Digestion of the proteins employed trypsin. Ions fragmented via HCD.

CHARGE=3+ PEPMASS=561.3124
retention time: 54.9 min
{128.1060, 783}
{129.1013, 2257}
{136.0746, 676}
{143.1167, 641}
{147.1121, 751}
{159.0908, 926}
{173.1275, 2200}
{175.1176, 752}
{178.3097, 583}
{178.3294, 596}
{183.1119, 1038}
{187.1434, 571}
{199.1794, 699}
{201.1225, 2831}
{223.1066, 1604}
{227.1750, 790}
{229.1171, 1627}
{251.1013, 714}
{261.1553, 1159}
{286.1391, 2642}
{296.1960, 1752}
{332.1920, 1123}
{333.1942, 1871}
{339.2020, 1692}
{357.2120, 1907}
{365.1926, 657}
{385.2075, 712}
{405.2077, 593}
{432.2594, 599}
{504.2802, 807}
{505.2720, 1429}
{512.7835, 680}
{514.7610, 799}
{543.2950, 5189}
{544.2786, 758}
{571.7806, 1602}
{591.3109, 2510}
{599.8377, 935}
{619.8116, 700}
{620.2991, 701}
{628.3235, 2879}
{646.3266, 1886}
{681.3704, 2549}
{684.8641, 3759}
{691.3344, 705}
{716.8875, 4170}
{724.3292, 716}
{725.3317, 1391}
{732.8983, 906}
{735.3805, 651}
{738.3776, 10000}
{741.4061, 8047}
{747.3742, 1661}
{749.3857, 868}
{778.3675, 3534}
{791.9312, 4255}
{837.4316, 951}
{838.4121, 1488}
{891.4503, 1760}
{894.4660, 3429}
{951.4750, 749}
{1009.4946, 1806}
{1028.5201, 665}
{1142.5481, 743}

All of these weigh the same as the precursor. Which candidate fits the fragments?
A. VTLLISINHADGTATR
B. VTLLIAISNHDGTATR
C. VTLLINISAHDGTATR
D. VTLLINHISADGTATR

The answer is D.

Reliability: 0.99
Fragment matches: 173.13 is a2, 175.12 is y1, 183.11 is b2-18, 201.12 is b2, 296.20 is b3-18, 365.19 is int INH, 505.27 is y5, 514.76 is y10^2+, 571.78 is y11^2+, 619.81 is y12-17^2+, 620.30 is y6, 628.32 is y12^2+, 684.86 is y13^2+, 691.33 is y7, 732.90 is y14-17^2+, 741.41 is y14^2+, 778.37 is y8, 791.93 is y15^2+, 891.45 is y9, 1028.52 is y10, 1142.55 is y11